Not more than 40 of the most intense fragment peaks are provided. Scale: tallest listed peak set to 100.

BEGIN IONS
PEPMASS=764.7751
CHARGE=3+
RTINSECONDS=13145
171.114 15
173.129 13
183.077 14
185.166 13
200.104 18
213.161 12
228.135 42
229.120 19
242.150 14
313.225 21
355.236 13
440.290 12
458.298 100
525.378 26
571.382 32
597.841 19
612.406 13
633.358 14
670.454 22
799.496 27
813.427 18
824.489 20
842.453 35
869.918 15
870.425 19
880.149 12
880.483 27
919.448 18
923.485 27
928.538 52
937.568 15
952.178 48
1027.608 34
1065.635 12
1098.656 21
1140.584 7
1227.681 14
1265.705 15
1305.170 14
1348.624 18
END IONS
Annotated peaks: 171.11 internal AV, 185.17 internal VL-CO, 213.16 internal VL, 229.12 internal DL, 242.15 internal LQ, 355.24 b7²⁺, 440.29 y4-H2O, 458.30 y4, 525.38 b5, 571.38 y5, 597.84 b11²⁺, 612.41 b6, 633.36 b12²⁺, 670.45 y6, 799.50 y7, 824.49 b8, 928.54 y8, 937.57 b9, 1027.61 y9, 1065.64 b10, 1098.66 y10, 1227.68 y11, 1265.71 b12
First choice: KVLLASPDLQEAVEEVLPTLK (99%)
Mods: none; Molecular formula: C104H178N24O33; Protein's organism: Mus musculus; Precursor neutral mass: 2291.303 Da; Peptide ends: one end was not made by the enzyme

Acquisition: Sampled organism(s): Mus musculus. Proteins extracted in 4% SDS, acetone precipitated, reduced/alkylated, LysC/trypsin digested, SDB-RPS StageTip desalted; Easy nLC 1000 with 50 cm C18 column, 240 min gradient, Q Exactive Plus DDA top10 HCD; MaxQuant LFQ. Experimental condition: material: primary hepatocytes; genotype: liver-specific Cluh knockout. The proteins underwent trypsin digestion. The experiment used HCD for fragmentation.